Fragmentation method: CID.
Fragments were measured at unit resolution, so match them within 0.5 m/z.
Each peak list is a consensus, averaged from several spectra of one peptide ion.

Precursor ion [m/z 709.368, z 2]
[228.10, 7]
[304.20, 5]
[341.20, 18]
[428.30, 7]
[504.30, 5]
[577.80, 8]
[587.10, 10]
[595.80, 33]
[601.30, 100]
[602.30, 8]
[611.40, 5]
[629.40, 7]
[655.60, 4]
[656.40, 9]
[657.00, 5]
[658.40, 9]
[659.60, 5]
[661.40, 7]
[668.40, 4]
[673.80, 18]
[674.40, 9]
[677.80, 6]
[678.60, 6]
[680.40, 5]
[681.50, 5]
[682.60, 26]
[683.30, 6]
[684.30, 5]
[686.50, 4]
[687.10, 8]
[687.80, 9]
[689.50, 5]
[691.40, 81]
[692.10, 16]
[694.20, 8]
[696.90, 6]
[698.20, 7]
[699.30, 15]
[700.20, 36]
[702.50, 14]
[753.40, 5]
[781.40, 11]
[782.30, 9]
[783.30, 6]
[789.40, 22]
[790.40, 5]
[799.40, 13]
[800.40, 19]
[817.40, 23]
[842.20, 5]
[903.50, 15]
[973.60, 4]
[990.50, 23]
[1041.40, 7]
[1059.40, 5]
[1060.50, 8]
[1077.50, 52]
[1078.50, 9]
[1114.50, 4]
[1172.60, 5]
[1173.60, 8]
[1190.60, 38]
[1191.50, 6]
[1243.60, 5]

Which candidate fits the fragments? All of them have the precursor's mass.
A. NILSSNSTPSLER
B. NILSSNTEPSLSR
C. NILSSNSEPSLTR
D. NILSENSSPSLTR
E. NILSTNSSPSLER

It's A: NILSSNSTPSLER. Ion types: b and y; matched: 17 for A, 11 for B, 12 for C, 8 for D and 13 for E.

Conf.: 99%
Labelled peaks: y5 = 601.30; y10 = 1077.50; y11 = 1190.60; precursor-H2O²⁺ = 700.20; y11²⁺ = 595.80; b8 = 817.40; y9 = 990.50; y7 = 789.40; b8-NH3 = 800.40; b3 = 341.20; y8 = 903.50; b7-NH3 = 699.30; y6 = 702.50; b8-H2O = 799.40; y10 isotope = 1078.50; y10-NH3 = 1060.50; y11-NH3 = 1173.60; y5 isotope = 602.30; b4 = 428.30; b6 = 629.40; b2 = 228.10; y11 isotope = 1191.50; y7 isotope = 790.40; b6-H2O = 611.40; y11-H2O = 1172.60; y2 = 304.20; y4 = 504.30; b12 = 1243.60; b11 = 1114.50